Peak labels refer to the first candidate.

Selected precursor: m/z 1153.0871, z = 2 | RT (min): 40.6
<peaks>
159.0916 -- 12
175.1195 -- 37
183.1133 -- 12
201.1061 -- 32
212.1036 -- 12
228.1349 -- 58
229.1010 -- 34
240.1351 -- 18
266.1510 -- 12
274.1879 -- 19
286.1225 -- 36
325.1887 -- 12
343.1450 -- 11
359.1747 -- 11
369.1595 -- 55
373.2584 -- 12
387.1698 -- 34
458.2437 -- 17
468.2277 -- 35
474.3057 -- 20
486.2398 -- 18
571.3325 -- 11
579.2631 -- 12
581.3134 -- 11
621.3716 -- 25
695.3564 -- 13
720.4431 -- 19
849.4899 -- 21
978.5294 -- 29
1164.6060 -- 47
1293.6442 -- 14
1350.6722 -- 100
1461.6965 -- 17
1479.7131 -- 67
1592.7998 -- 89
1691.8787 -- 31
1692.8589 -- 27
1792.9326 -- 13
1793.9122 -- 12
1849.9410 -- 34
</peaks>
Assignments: y1 175.1195; y2 274.1879; y3 373.2584; y4 474.3057; y5 621.3716; y6 720.4431; y7 849.4899; y8 978.5294; y9 1164.6060; y10 1293.6442; y11 1350.6722; y12 1479.7131; y13 1592.7998; y14 1691.8787; y15 1792.9326; y16 1849.9410; b2 228.1349; b3 325.1887; y12-H2O 1461.6965; b7-H2O 695.3564; internal-PM-CO 201.1061; internal-NP 212.1036; internal-PM 229.1010; internal-PMG 286.1225; internal-NPM 343.1450; internal-PMGT 387.1698; internal-PMGTV 486.2398; imm. W 159.0916
Proposed peptide: LNPMGTVLEGEWEEVFTVVR - very strong, 99%
Molecular formula: C104H161N25O32S
Theoretical neutral mass: 2304.1460 Da
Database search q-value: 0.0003
Protein's organism: Nitrospira moscoviensis

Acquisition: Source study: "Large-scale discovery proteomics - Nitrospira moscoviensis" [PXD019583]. This sample is of Nitrospira moscoviensis origin. Sample details: strain: M-1; genome: NZ_CP011801.1; material: cells; medium: NOB mineral salts medium with nitrite; setting: membrane bioreactor, steady state; extract: membrane protein fraction (DDM solubilised). Enzymatic digestion was performed using trypsin. MS/MS acquired on Q Exactive.